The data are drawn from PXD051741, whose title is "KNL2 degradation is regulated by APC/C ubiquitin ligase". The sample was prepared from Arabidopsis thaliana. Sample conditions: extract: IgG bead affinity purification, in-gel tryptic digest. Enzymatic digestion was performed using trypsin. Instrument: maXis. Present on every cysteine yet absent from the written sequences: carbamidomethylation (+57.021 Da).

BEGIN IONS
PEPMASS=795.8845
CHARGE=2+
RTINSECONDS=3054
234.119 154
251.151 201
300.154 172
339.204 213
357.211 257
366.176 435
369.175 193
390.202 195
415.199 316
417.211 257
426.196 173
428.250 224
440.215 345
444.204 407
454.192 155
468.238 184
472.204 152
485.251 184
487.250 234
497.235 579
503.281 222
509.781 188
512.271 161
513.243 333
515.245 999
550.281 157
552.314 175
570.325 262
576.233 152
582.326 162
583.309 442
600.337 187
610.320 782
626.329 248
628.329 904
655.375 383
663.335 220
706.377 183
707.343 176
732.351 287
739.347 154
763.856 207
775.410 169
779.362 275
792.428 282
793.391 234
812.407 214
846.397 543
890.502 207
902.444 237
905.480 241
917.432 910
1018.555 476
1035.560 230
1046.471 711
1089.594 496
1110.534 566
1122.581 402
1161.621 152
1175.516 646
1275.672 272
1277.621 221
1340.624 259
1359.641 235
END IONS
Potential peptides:
  IHDFLWLAEDGM[Oxidation]K | probable
Modified residues: oxidation on M12
Elemental formula: C73H107N17O21S
Theoretical neutral mass: 1589.7548 Da
Cleavages seen: 6 of 12
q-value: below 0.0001
Order not fixed by the main ion series: L7-K13
Peak identities: 779.362 is y7, 1340.624 is y11, 739.347 is y12^2, 251.151 is b2, 366.176 is b3, 513.243 is b4, 626.329 is b5, 812.407 is b6, 707.343 is y12-64^2, 485.251 is a4